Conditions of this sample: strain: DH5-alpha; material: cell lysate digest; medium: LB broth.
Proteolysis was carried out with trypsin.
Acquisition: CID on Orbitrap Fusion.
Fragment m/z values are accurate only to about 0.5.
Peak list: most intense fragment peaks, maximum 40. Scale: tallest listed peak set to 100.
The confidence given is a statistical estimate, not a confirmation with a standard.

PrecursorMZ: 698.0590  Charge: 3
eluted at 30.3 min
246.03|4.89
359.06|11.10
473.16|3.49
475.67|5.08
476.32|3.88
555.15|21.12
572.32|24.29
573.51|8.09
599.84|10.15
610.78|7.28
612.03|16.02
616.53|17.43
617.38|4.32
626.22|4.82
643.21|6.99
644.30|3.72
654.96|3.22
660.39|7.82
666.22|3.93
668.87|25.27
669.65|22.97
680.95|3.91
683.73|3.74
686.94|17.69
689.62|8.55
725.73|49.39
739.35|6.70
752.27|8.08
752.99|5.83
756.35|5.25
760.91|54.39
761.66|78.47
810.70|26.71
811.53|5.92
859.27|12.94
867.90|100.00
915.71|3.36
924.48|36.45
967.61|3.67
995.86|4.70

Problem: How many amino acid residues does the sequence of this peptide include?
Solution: 17 residues long.

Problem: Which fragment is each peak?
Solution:
m/z 475.67: y6++
m/z 612.03: y9++
m/z 668.87: y10++
m/z 725.73: y11++
m/z 810.70: y13++
m/z 867.90: y14++
m/z 924.48: y15++
m/z 616.53: y15+++
m/z 246.03: b2+
m/z 359.06: b3+
m/z 473.16: b4+
m/z 643.21: b6+
m/z 756.35: b7+
m/z 859.27: b16++
m/z 626.22: b6-NH3+
m/z 739.35: b7-NH3+
m/z 572.32: y3+ or b5+
m/z 760.91: y12++ or b14++
m/z 644.30: b6+ iso1

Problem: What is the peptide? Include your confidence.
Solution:
  NMINVALNNGTLQHPVK[+229.1629] [0.99]

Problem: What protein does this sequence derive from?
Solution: Small ribosomal subunit protein uS5 (rpsE, P0A7W3), residues 70 to 86.